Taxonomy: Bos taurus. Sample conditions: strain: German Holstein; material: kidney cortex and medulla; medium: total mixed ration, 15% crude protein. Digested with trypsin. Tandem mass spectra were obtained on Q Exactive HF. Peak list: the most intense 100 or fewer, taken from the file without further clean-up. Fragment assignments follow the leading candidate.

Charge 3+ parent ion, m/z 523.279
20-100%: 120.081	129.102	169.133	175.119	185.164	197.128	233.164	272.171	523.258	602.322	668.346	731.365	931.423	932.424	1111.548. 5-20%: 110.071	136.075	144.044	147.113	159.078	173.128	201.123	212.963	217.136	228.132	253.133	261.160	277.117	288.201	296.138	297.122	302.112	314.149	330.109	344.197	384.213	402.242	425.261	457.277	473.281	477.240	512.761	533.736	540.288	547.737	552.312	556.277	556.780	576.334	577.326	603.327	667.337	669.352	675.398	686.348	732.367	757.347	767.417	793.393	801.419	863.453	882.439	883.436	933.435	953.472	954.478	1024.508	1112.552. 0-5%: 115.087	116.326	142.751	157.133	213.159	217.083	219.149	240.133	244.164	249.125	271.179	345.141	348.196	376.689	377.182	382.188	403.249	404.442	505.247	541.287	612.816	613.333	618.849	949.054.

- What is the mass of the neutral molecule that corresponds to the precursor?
  Taking the proton mass 1.00728 off the m/z and then multiplying by 3 gives 1566.815 Da.

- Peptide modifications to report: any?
  No modifications to list.

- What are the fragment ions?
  [(175.119, "y1"), (288.201, "y2"), (425.261, "y3"), (540.288, "y4"), (668.346, "y5"), (767.417, "y6"), (384.213, "y6^2"), (882.439, "y7"), (953.472, "y8"), (477.240, "y8^2"), (1024.508, "y9"), (512.761, "y9^2"), (1111.548, "y10"), (556.277, "y10^2"), (612.816, "y11^2"), (686.348, "y12^2"), (197.128, "b2"), (344.197, "b3"), (457.277, "b4"), (801.419, "b8"), (271.179, "y2-17"), (169.133, "a2"), (159.078, "internal-SA"), (173.128, "internal-LS-28"), (201.123, "internal-LS"), (228.132, "internal-VQ"), (233.164, "internal-FL-28"), (261.160, "internal-FL"), (345.141, "internal-SAAD"), (110.071, "Imm-H"), (120.081, "Imm-F"), (541.287, "y4+i"), (556.780, "y10^2+i"), (669.352, "y5+i"), (883.436, "y7+i"), (954.478, "y8+i"), (1112.552, "y10+i")]

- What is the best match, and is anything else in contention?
  PVFLSAADVQDHLR
Reliability: 0.99

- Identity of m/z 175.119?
  m/z 175.119: y1, the last residue (R), charge 1+.

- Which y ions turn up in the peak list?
  y1, y2, y3, y4, y5, y6, y7, y8, y9, y10, y11 and y12.

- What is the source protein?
  Ketimine reductase mu-crystallin (CRYM, Q2KHX6), residues 5 to 18.